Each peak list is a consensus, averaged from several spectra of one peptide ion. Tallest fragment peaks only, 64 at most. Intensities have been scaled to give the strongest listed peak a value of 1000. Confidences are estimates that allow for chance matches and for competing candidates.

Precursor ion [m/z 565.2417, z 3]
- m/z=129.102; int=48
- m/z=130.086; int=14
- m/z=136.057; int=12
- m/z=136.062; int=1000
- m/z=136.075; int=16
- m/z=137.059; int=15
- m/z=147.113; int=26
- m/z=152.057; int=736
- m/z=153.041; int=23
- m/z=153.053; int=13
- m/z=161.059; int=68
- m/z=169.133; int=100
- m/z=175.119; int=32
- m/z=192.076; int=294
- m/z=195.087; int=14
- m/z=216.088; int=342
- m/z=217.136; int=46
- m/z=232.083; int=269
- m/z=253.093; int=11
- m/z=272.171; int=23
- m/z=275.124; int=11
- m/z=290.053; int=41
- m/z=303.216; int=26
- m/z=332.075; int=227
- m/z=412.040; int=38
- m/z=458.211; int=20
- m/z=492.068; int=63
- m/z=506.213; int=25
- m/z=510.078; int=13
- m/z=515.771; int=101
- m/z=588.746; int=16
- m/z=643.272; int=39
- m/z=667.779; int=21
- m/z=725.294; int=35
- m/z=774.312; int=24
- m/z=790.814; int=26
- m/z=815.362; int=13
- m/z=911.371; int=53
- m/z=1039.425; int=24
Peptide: LMDSAHQHMHNC(+57.02)GR (90%)
Modified residues: carbamidomethylation on C12
Elemental formula: C66H104N26O21S3
Monoisotopic mass: 1692.7031 Da
Explained intensity: 9%
Bond coverage: 10 of 13
Fragment matches: 175.119: y1, 217.136: a2, 506.213: y4, 588.746: y9(2+), 643.272: y5, 667.779: y11(2+), 725.294: y12(2+), 774.312: y6, 790.814: y13(2+), 911.371: y7, 1039.425: y8

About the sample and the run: Organism(s): Escherichia coli. Fragmentation was carried out by HCD.